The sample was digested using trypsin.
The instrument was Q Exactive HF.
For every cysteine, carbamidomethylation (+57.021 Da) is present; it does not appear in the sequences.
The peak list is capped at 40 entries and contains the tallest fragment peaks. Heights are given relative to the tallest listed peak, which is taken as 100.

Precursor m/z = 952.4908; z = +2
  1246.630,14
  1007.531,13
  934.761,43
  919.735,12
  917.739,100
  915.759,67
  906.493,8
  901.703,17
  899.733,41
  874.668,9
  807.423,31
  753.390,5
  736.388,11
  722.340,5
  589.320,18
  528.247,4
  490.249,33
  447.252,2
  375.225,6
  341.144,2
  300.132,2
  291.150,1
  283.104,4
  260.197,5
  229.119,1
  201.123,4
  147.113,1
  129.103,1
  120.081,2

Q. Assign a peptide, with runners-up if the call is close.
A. DLNGQLQQTVAFVN(deam)DLK - firm

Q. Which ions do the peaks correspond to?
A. 147.113 -> y1, 260.197 -> y2, 375.225 -> y3, 490.249 -> y4, 589.320 -> y5, 736.388 -> y6, 807.423 -> y7, 906.493 -> y8, 1007.531 -> y9, 229.119 -> b2, 528.247 -> b5, 129.103 -> y1-18, 1246.630 -> y11-17, 201.123 -> a2, 300.132 -> internal-NGQ, 120.081 -> imm. F